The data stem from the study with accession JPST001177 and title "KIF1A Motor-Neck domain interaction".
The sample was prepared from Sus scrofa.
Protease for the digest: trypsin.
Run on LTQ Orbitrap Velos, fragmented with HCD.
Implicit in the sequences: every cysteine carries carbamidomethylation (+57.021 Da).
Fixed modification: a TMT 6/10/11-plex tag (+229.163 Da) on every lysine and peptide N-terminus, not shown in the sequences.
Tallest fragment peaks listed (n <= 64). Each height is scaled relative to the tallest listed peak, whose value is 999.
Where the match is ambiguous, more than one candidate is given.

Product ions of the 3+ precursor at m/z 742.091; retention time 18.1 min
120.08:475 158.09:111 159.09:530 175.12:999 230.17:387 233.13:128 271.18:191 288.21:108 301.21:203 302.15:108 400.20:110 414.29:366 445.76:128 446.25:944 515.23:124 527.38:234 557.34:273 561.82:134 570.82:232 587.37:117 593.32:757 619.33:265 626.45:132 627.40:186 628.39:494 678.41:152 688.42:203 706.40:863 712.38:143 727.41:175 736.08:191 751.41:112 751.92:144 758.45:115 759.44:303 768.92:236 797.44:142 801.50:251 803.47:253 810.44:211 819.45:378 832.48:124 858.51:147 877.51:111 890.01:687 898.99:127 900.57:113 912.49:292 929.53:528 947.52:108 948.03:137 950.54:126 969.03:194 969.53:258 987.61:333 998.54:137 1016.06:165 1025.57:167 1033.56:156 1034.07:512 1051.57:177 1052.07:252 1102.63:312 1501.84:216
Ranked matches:
- TDFIPYRDSVLTWLLR, 0.99
Modified residues: only the fixed ones; Calculated monoisotopic mass: 2223.2255 Da; Explained intensity: 63%; Bond coverage: 13 of 15; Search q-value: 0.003
Fragment annotation:
120.08 475 Imm-F
158.09 111 y(1)-NH3
159.09 530 Imm-W
175.12 999 y(1)
230.17 387 whole tag
233.13 128 ?
271.18 191 y(2)-NH3
288.21 108 y(2)
301.21 203 ?
302.15 108 ?
400.20 110 ?
414.29 366 ?
445.76 128 ?
446.25 944 b(2)
515.23 124 ?
527.38 234 ?
557.34 273 ?
561.82 134 b(7)++
570.82 232 ?
587.37 117 y(4)
593.32 757 b(3)
619.33 265 b(8)++
626.45 132 ?
627.40 186 ?
628.39 494 ?
678.41 152 a(4)
688.42 203 y(5)
706.40 863 b(4)
712.38 143 b(10)++
727.41 175 ?
736.08 191 precursor-H2O+++
751.41 112 y(12)-NH3++
751.92 144 y(12)-NH3++ iso1
758.45 115 ?
759.44 303 ?
768.92 236 b(11)++
797.44 142 ?
801.50 251 y(6)
803.47 253 ?
810.44 211 b(12)-H2O++
819.45 378 b(12)++
832.48 124 ?
858.51 147 ?
877.51 111 ?
890.01 687 y(14)++
898.99 127 ?
900.57 113 y(7)
912.49 292 b(13)++
929.53 528 ?
947.52 108 y(15)++
948.03 137 y(15)++ iso1
950.54 126 ?
969.03 194 b(14)++
969.53 258 b(14)++ iso1
987.61 333 y(8)
998.54 137 ?
1016.06 165 ?
1025.57 167 b(15)++
1033.56 156 ?
1034.07 512 ?
1051.57 177 ?
1052.07 252 ?
1102.63 312 y(9)
1501.84 216 y(12)-NH3